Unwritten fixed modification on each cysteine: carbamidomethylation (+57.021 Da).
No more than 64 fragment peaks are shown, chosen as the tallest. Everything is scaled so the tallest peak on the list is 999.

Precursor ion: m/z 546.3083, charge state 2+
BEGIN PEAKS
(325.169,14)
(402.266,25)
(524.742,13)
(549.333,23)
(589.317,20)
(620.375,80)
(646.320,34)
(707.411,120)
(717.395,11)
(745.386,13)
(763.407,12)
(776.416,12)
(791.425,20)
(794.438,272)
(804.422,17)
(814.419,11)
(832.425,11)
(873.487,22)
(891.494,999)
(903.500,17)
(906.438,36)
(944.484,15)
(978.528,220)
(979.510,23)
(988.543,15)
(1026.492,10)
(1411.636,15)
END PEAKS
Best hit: ISPSSAFVGVK (confidence 0.99)
Mods: none | Mass error: -0.2 ppm | Explained intensity: 85% | Cleavages seen: 7 of 10 | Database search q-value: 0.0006 | Neutral mass: 1090.602 Da | Order not fixed by the main ion series: V8-K11
Identified fragments: y4+ (402.266) | y5+ (549.333) | y6+ (620.375) | y7+ (707.411) | y8-H2O+ (776.416) | y8+ (794.438) | y9-H2O+ (873.487) | y9+ (891.494) | y10+ (978.528)

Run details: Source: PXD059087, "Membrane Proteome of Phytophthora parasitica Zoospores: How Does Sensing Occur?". This one is from Phytophthora nicotianae. Conditions of this sample: material: zoospore cell body membrane fraction; time: zoospore stage; medium: V8 liquid medium, then 2% water agar for 7 days, zoospores released in water; extract: membrane-enriched (Mem-PER), SDS-PAGE gel band in-gel tryptic digest. Cleavage enzyme: trypsin. Instrument: timsTOF Pro.